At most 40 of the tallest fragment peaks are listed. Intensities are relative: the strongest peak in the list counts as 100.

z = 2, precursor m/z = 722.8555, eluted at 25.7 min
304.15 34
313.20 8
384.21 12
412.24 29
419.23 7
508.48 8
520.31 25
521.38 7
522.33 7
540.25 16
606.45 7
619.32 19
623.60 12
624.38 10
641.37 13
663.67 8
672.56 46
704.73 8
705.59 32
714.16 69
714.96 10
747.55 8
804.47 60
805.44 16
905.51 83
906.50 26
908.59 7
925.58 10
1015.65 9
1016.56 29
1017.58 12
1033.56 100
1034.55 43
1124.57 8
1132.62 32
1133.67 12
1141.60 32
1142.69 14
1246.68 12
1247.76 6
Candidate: TPNVQTGQVTDER
Match probability: 99%
Could also be: none found
PTMs: none; Error: +0.7 ppm; Matched intensity: 89%; Backbone bonds with an ion: 11 of 12; Protein: CubicO group peptidase, beta-lactamase class C family (SAMN02745229_00811, A0A1M5V0B1); Organism: Butyrivibrio fibrisolvens; Measured neutral mass: 1443.696 Da
Fragment annotation:
| m/z | ion |
|---|---|
| 304.15 | y2 |
| 313.20 | b3 |
| 384.21 | a4 |
| 412.24 | b4 |
| 419.23 | y3 |
| 508.48 | y9-H2O^2+ |
| 520.31 | y4 |
| 521.38 | y4 13C |
| 540.25 | b5 |
| 619.32 | y5 |
| 641.37 | b6 |
| 672.56 | y12^2+ |
| 714.16 | parent-H2O^2+ |
| 747.55 | y6 |
| 804.47 | y7 |
| 805.44 | y7 13C |
| 905.51 | y8 |
| 906.50 | y8 13C |
| 908.59 | b9-NH3 |
| 925.58 | b9 |
| 1016.56 | y9-NH3 |
| 1017.58 | y9-NH3 13C |
| 1033.56 | y9 |
| 1034.55 | y9 13C |
| 1124.57 | b11-NH3 |
| 1132.62 | y10 |
| 1133.67 | y10 13C |
| 1141.60 | b11 |
| 1142.69 | b11 13C |
| 1246.68 | y11 |
| 1247.76 | y11 13C |

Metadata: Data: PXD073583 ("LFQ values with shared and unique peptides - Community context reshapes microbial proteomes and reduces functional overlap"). Synthetic consortia of gut-derived bacteria were grown as single cultures, pairwise cultures and four-member communities in YCFA medium with wheat straw fiber or fructose as the carbon source. Proteomes of cell pellets and supernatants were profiled to test how community partners, versus carbon source, shape each species' protein abundance and functional overlap. Cell pellets sonicated, proteins separated by SDS-PAGE with in-gel digestion, or S-Trap plus basic pH reversed-phase fractionation for pairwise pellets; supernatants enriched with StrataClean beads then gel. C18 nanoLC, CID data-dependent MS/MS on LTQ Orbitrap, Velos Pro or Elite. Sample conditions: medium: YCFA medium. The protease used was trypsin. The spectra were recorded with CID fragmentation. Low-resolution MS/MS; allow 0.5 m/z on fragment masses.